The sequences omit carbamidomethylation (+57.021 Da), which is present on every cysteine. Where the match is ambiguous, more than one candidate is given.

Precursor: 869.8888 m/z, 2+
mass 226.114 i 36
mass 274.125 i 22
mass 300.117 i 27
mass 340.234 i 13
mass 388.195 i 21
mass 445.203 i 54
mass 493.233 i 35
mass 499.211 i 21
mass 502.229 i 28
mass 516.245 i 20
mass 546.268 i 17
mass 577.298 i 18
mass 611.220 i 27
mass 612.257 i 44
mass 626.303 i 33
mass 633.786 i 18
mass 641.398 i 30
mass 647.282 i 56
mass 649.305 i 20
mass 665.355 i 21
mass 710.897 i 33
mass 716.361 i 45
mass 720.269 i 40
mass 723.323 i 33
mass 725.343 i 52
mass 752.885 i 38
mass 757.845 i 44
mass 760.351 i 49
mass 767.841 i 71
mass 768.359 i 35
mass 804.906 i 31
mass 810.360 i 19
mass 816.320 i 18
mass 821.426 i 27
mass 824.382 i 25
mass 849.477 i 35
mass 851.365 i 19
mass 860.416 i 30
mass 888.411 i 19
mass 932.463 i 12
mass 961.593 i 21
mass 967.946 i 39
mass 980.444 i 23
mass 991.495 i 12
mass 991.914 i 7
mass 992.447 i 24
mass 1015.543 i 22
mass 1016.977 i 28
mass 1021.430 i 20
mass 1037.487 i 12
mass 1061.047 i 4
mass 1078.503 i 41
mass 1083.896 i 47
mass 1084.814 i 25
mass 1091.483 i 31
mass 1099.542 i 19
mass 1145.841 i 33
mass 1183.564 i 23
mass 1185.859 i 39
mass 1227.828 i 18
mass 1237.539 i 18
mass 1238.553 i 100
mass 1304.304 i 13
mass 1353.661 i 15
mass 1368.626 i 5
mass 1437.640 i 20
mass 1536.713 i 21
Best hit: GFPAEFAMYLNYCR
Confidence: 99%
Error: -0.7 ppm | Explained intensity: 15% | Cleavages seen: 7 of 13 | Protein: Casein kinase I isoform alpha (Csnk1a1, Q8BK63) | Observed mass: 1737.763 Da | Residues the ladder does not order: G1-F2, A4-E5, A7-M8, N11-R14
Annotation: 767.84 is y12++ | 725.34 is y5+ | 612.26 is y4+ | 502.23 is b5+ | 649.31 is b6+ | 1437.64 is y11+ | 851.37 is b8+ | 888.41 is y6+ | 1237.54 is y9+

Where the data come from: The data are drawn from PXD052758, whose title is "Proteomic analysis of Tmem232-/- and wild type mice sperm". The sample derives from Mus musculus. Recorded for this sample: material: sperm from caudal epididymis; time: 8 weeks old; multiplexed genotypes: Tmem232 knockout and wild type. Digestion enzyme: trypsin. Source instrument: timsTOF Pro. Charge deconvolution was applied to those fragments whose charge was readable.